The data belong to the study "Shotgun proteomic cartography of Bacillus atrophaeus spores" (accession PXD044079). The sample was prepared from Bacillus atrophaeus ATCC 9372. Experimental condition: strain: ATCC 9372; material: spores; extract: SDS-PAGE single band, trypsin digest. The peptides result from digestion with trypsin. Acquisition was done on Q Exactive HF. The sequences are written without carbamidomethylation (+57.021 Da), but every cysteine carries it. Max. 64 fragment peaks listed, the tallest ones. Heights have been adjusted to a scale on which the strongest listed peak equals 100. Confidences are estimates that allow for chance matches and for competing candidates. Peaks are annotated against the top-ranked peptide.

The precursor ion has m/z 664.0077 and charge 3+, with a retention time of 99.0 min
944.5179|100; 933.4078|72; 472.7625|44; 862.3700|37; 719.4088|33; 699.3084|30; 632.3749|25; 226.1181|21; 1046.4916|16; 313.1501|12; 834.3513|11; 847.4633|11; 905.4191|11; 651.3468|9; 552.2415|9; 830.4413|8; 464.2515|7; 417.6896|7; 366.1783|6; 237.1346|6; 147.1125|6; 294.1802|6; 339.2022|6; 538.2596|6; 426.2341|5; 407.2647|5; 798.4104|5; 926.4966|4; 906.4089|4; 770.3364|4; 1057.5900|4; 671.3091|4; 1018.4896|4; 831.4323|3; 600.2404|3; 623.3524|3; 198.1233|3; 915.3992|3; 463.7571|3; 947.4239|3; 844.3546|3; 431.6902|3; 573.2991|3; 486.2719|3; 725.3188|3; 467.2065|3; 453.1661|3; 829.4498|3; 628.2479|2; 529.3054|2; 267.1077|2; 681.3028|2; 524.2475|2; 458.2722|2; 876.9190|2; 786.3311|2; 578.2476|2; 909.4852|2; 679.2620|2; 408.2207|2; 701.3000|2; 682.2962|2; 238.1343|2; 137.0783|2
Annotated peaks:
y1 147.1125
internal PQ-CO 198.1233
internal PQ 226.1181
b2 237.1346
internal HE 267.1077
y2 294.1802
internal PQS 313.1501
internal LPQ 339.2022
b3 366.1783
y3 407.2647
internal LPQS 426.2341
b7 2+ 431.6902
y8-H2O 2+ 463.7571
y8-NH3 2+ 464.2515
b8 2+ 467.2065
y8 2+ 472.7625
internal PQLF 486.2719
a5 524.2475
y9 2+ 529.3054
internal PQSPQ 538.2596
b5 552.2415
y5 632.3749
internal PQSPQL 651.3468
b12-NH3 2+ 671.3091
b6-H2O 681.3028
b6 699.3084
y6 719.4088
y7-H2O 829.4498
y7-NH3 830.4413
b7-H2O 844.3546
y7 847.4633
b7 862.3700
a8 905.4191
b8-H2O 915.3992
b8 933.4078
y8 944.5179
b9 1046.4916
Rank 1: VHEGEFYALPQSPQLFK (confidence 99%)
Modified residues: none
Chemical formula: C94H136N22O26
Bond coverage: 13 of 16
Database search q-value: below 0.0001
Source protein: Aspartate--tRNA(Asp/Asn) ligase (aspS, A0ABM5LZS3)
Species: Bacillus atrophaeus
Neutral mass: 1989.001 Da
Order not fixed by the main ion series: V1-H2, G4-E5, P13-Q14